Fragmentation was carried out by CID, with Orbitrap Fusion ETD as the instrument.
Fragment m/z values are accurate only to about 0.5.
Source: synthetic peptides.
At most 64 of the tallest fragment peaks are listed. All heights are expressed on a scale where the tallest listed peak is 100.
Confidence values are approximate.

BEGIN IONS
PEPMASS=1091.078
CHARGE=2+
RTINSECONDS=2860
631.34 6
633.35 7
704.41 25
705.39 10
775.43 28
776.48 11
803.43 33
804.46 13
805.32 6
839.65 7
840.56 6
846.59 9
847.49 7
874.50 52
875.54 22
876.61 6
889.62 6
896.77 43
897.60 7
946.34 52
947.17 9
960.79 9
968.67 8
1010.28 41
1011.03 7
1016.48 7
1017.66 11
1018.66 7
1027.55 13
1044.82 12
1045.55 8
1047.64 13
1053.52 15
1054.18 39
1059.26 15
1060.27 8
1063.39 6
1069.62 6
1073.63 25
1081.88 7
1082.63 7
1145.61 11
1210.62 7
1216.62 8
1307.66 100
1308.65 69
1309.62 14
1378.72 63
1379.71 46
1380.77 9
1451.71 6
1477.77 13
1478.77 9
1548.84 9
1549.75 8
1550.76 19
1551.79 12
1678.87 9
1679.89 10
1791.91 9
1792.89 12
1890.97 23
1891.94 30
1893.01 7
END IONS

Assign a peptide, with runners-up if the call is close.
  VFC(cam)LLAVAPGAHSQVQLVQSG | 99%

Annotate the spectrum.
631.34 y6, 633.35 b5, 704.41 b6, 705.39 b6 13C, 775.43 a7, 803.43 b7, 804.46 b7 13C, 874.50 b8, 875.54 b8 13C, 896.77 b17(2+), 946.34 b18(2+), 1010.28 b19(2+), 1053.52 b20(2+), 1210.62 y12, 1307.66 y13, 1308.65 y13 13C, 1378.72 y14, 1379.71 y14 13C, 1451.71 b14, 1477.77 y15, 1478.77 y15 13C, 1548.84 y16, 1549.75 y16 13C, 1550.76 b15, 1551.79 b15 13C, 1678.87 b16, 1679.89 b16 13C, 1791.91 b17, 1890.97 b18, 1891.94 b18 13C

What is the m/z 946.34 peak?
m/z 946.34 is labelled b18(2+), which refers to the first 18 residues (VFCLLAVAPGAHSQVQLV), charge 2+.